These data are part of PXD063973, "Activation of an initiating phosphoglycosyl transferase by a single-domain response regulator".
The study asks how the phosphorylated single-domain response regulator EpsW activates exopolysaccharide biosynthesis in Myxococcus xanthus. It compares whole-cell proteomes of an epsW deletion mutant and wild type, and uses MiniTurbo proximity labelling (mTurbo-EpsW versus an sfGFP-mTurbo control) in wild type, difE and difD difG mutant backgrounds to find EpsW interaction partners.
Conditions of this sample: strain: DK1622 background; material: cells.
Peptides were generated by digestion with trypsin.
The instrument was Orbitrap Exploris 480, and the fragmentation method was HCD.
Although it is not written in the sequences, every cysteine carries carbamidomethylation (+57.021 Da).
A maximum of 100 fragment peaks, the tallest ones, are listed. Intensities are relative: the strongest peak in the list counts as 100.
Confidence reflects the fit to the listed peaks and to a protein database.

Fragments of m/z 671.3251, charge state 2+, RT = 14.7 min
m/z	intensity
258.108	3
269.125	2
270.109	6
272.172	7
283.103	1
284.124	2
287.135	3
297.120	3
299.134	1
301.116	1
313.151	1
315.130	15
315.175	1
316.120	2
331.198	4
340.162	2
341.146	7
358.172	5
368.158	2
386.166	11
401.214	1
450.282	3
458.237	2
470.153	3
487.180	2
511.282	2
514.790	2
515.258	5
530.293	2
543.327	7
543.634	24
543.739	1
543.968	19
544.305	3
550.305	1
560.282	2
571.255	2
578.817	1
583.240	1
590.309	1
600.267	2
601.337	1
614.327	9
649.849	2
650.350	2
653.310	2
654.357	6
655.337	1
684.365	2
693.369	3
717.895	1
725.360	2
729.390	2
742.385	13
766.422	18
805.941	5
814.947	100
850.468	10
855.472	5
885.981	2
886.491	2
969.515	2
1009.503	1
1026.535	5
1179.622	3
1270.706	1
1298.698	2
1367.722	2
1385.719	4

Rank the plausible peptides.
1. DAEGNIQVNEPR, probability 99%

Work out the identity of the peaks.
- 742.385: y6
- 614.327: y5
- 272.172: y2
- 515.258: y4
- 1026.535: y9
- 855.472: y7
- 470.153: b5-NH3
- 969.515: y8
- 600.267: b6
- 725.360: y6-NH3
- 487.180: b5
- 401.214: y3
- 583.240: b6-NH3
- 1009.503: y9-NH3
Probable co-eluting peptide: GADAAPPVRPPAGGAQAGAASPK [z=3] - b4 315.130, y3 331.198, b5 386.166, y6 530.293, y8 729.390, y14 1179.622